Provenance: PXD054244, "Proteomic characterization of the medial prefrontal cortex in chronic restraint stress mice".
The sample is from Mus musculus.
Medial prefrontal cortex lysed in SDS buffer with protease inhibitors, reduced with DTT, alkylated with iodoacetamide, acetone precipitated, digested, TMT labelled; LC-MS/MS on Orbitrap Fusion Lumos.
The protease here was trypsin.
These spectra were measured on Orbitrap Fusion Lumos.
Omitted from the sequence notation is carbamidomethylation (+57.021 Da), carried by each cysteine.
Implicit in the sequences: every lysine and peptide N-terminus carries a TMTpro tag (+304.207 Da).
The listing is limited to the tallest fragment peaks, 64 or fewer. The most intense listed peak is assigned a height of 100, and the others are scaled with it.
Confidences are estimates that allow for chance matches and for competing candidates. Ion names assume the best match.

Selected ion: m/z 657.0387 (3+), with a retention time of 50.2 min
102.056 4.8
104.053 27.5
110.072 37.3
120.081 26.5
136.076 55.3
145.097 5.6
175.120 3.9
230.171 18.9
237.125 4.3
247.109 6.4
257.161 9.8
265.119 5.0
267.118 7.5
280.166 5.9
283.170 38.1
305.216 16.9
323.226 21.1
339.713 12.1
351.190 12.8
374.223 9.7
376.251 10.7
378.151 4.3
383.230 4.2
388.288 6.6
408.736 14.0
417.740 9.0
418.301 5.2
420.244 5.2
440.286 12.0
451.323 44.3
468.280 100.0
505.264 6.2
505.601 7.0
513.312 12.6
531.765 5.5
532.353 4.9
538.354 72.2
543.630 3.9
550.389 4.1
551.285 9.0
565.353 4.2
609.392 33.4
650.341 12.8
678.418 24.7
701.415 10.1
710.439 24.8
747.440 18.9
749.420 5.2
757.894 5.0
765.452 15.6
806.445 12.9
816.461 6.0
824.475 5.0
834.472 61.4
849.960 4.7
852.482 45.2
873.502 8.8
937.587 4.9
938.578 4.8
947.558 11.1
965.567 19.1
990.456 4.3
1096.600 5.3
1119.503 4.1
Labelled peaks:
* 468.280 = b1
* 538.354 = y2
* 834.472 = b5-H2O
* 136.076 = imm. Y
* 852.482 = b5
* 451.323 = y1
* 609.392 = y3
* 104.053 = imm. M
* 710.439 = y4
* 678.418 = b3
* 965.567 = b6
* 747.440 = b4-H2O
* 305.216 = intact tag
* 765.452 = b4
* 440.286 = a1
* 947.558 = b6-H2O
* 873.502 = y5
* 247.109 = YT-H2O internal
* 1096.600 = b7
* 265.119 = YT internal
* 237.125 = YT-CO internal
Suggested sequence: YPLSSLMYTASK [0.99]
Mods: only the fixed ones | Theoretical neutral mass: 1968.0887 Da | Error: +2.8 ppm | Bonds covered: 10 of 11 | From protein: Soluble lamin-associated protein of 75 kDa (Fam169a, Q5XG69) | Species: Mus musculus